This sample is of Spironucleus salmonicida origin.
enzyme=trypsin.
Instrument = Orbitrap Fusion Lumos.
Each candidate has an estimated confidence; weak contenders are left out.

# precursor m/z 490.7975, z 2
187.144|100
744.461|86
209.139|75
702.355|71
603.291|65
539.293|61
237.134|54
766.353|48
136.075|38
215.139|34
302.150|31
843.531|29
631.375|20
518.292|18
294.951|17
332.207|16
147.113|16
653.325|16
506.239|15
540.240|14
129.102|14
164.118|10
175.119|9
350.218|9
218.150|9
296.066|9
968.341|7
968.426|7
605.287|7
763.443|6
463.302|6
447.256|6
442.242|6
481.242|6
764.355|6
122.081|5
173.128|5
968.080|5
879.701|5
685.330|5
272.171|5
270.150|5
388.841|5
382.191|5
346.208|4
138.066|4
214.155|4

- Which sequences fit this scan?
  1) HVLLATGAAK [almost certain, 99%]

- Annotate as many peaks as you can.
  147.113 y1 | 218.150 y2 | 346.208 y4 | 447.256 y5 | 518.292 y6 | 631.375 y7 | 744.461 y8 | 843.531 y9 | 237.134 b2 | 350.218 b3 | 463.302 b4 | 763.443 b8 | 129.102 y1-H2O | 332.207 b3-H2O | 209.139 a2